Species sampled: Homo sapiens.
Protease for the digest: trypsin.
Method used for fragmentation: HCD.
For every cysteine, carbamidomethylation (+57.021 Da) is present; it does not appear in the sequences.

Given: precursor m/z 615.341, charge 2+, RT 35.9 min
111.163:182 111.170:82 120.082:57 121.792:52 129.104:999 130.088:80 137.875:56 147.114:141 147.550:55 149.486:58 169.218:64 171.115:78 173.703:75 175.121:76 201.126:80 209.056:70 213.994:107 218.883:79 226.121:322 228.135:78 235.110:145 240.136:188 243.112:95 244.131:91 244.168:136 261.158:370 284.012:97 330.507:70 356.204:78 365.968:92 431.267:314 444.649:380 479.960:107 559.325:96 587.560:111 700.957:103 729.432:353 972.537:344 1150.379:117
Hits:
- KEGWGLQGLNK, probability 0.99
Modified residues: none; Elemental formula: C55H88N16O16; Monoisotopic mass: 1228.6564 Da; Protein's organism: Homo sapiens
Peak identities: 129.10: y1-18 | 261.16: y2 | 729.43: y7 | 972.54: y9 | 431.27: y4 | 240.14: b2-18 | 147.11: y1 | 559.33: y5 | 244.13: y2-17 | 130.09: y1-17